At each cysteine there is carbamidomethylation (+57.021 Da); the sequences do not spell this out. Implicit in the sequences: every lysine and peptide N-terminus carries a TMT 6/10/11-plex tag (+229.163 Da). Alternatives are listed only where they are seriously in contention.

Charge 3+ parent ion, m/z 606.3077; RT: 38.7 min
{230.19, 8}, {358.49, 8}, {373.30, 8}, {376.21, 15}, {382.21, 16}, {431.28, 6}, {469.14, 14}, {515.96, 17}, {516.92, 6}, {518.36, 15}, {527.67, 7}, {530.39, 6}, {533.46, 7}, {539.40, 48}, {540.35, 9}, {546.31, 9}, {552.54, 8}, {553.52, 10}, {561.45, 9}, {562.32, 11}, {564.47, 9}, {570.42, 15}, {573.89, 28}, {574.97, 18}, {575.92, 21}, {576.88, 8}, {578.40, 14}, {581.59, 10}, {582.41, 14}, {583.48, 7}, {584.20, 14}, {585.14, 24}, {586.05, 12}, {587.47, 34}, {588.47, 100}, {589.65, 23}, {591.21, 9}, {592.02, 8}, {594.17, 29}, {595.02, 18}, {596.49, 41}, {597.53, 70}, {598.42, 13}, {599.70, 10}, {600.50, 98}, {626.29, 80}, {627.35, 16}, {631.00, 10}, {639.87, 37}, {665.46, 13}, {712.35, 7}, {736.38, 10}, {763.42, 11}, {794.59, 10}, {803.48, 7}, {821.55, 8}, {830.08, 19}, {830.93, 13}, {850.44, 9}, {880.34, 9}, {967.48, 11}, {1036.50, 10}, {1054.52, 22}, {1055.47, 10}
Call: SSSSSSQSSHSYK
Confidence in the match: 0.99
Alternatives: nothing close
PTMs: only the fixed ones
Chemical formula: C69[13C]8H123N19[15N]2O29
Monoisotopic mass: 1815.9005 Da
Precursor error: +0.4 ppm
Matched intensity: 46%
Bonds covered: 9 of 12
From protein: Thyroid hormone receptor-associated protein 3 (THRAP3, Q9Y2W1)
Position in protein: 779-791
Protein's organism: Homo sapiens
Precursor neutral mass: 1815.901 Da
Order taken from the database: S1-S4
Ion assignments: y1 (376.21), y2 (539.40), y3 (626.29), y4 (763.42), y4++ (382.21), y5 (850.44), y6++ (469.14), y7++ (533.46), b4 (578.40), b5 (665.46), b7 (880.34), b8 (967.48), b9 (1054.52), b9++ (527.67), b10++ (596.49), b11++ (639.87), y1-H2O (358.49), b10-H2O++ (587.47), b11-H2O++ (631.00), b12-H2O++ (712.35), precursor-H2O+++ (600.50), y2 13C (540.35), y3 13C (627.35), b9 13C (1055.47)

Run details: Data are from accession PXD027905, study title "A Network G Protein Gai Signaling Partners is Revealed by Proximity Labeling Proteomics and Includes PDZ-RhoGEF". Organism(s): Homo sapiens. The protease here was trypsin. Spectra from Orbitrap Fusion, fragmentation method CID. MS2 resolution: low (0.5 m/z tolerance).